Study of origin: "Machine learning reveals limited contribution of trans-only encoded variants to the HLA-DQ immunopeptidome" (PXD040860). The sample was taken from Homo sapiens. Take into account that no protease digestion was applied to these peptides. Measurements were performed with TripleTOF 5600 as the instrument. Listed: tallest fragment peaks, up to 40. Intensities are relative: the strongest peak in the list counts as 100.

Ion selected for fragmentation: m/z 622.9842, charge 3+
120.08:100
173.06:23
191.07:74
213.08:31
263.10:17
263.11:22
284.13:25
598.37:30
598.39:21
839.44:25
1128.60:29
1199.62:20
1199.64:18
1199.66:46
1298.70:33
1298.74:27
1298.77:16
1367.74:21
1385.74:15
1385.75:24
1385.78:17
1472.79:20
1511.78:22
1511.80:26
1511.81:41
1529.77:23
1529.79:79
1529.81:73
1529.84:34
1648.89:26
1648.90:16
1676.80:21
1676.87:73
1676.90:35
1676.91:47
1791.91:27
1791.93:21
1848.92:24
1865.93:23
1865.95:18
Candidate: APDFSKLARAAAVSSGFDG (prob. 99%)
Modified residues: none
Elemental formula: C82H127N23O27
Mass error: +1.9 ppm
Explained intensity: 48%
Bonds covered: 9 of 18
Measured neutral mass: 1865.931 Da
Order not fixed by the main ion series: A1-D3, F4-A11
Peak labels: 120.08 -> imm(F) | 173.06 -> y(2)-18 | 191.07 -> y(2) | 284.13 -> b(3) | 1128.60 -> b(11) | 1199.66 -> b(12) | 1298.70 -> b(13) | 1367.74 -> b(14)-18 | 1385.75 -> b(14) | 1472.79 -> b(15) | 1511.80 -> b(16)-18 | 1529.81 -> b(16) | 1648.89 -> a(17) | 1676.87 -> b(17) | 1791.91 -> b(18)